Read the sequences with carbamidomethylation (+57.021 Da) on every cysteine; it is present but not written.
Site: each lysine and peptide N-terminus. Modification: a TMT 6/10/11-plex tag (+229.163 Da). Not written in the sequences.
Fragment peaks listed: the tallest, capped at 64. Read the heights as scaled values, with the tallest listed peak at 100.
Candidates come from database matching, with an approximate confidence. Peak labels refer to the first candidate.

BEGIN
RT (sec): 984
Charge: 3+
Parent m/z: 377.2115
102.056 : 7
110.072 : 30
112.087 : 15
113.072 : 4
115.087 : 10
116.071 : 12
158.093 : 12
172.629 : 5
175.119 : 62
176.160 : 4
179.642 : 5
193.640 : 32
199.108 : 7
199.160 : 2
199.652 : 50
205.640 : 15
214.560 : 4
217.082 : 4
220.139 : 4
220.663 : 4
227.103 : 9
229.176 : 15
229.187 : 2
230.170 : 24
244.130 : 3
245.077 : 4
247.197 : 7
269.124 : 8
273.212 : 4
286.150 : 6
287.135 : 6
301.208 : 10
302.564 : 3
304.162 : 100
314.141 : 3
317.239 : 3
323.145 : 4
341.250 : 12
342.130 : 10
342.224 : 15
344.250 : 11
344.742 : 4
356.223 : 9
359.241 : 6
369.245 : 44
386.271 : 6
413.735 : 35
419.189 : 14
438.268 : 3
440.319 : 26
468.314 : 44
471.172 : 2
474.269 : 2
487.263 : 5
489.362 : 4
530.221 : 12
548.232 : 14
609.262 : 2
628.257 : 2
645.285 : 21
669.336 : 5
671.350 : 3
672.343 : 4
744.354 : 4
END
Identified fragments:
- immonium E, 102.06
- immonium R-NH3, 112.09
- y(1)-NH3, 158.09
- y(1), 175.12
- b(1)++, 193.64
- internal PE-CO, 199.11
- internal ED-CO, 217.08
- internal PE, 227.10
- whole tag, 230.17
- internal ED, 245.08
- y(2)-H2O, 286.15
- y(2)-NH3, 287.14
- y(2), 304.16
- y(5)-H2O++, 314.14
- y(5)++, 323.15
- internal PED, 342.13
- b(4)++, 356.22
- b(1), 386.27
- b(5)++, 413.74
- y(3), 419.19
- b(2)-NH3, 468.31
- internal PEDE, 471.17
- y(4)-H2O, 530.22
- y(4), 548.23
- y(5)-NH3, 628.26
- y(5), 645.29
- y(6), 744.35
Candidate: RVPEDER (confidence 0.99)
Modified residues: only the fixed ones
Formula: C44[13C]4H81N14[15N]O16
Precursor error: +3.2 ppm

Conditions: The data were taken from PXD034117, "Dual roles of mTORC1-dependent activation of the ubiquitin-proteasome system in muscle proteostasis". Material from Mus musculus was analysed. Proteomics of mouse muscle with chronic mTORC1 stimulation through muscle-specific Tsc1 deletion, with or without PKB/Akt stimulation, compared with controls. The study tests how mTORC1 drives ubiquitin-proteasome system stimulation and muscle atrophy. Conditions of this sample: material: skeletal muscle. Digestion of the proteins employed trypsin. Instrument used: Q Exactive HF.